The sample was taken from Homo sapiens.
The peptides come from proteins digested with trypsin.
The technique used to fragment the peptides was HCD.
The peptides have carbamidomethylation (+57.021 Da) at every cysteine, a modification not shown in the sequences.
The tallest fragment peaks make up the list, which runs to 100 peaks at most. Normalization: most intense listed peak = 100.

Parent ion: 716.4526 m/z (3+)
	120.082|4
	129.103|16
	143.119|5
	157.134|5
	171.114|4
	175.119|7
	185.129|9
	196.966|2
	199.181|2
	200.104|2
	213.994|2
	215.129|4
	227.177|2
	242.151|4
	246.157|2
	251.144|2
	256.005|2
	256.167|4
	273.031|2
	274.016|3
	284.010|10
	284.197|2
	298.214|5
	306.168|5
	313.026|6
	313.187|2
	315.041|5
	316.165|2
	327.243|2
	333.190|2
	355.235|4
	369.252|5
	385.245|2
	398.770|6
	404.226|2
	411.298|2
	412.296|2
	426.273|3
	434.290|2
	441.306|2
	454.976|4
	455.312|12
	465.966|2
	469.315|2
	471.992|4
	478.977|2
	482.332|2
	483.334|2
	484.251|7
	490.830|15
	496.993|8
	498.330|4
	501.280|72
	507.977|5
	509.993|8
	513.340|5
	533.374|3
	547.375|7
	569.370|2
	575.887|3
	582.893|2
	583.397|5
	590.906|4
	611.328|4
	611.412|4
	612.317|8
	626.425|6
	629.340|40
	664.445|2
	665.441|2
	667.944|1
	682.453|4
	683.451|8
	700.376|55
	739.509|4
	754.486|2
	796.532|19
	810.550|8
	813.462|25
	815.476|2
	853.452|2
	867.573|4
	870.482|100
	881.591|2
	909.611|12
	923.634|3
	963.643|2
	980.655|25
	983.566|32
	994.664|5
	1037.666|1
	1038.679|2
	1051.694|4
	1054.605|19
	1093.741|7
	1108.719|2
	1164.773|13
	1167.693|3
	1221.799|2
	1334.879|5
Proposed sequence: AVKLGTLLLALALGLAQPASAR
Probability: 99%
Alternatives: none close
Modified residues: none
Elemental formula: C98H175N27O26
Error: +7.4 ppm
Intensity explained: 76%
Source protein: Glycerophosphocholine cholinephosphodiesterase ENPP6 (ENPP6, Q6UWR7)
Taxon: Homo sapiens
Precursor neutral mass: 2146.336 Da
Stretches of unproven order: A1-V2, K3-L4, T6-L7
Matched peaks: 175.119 [y1], 246.157 [y2], 333.190 [y3], 404.226 [y4], 501.280 [y5], 251.144 [y5²⁺], 629.340 [y6], 700.376 [y7], 813.462 [y8], 870.482 [y9], 983.566 [y10], 1054.605 [y11], 1167.693 [y12], 171.114 [b2], 412.296 [b4], 469.315 [b5], 683.451 [b7], 796.532 [b8], 398.770 [b8²⁺], 909.611 [b9], 455.312 [b9²⁺], 980.655 [b10], 490.830 [b10²⁺], 1093.741 [b11], 547.375 [b11²⁺], 1164.773 [b12], 582.893 [b12²⁺], 1334.879 [b14], 667.944 [b14²⁺], 316.165 [y3-NH3], 484.251 [y5-NH3], 611.328 [y6-H2O], 612.317 [y6-NH3], 306.168 [y6-H2O²⁺], 853.452 [y9-NH3], 665.441 [b7-H2O], 143.119 [a2], 157.134 [LA-CO internal], 185.129 [LA internal], 199.181 [LL-CO internal], 200.104 [AQ internal], 227.177 [LL internal], 242.151 [ALG internal], 256.167 [ALA internal], 284.197 [LGL internal], 298.214 [LLA internal], 313.187 [LAQ internal], 355.235 [LALG internal], 369.252 [LALA internal], 385.245 [LGTL internal], 411.298 [LLLA internal], 441.306 [TLLL internal]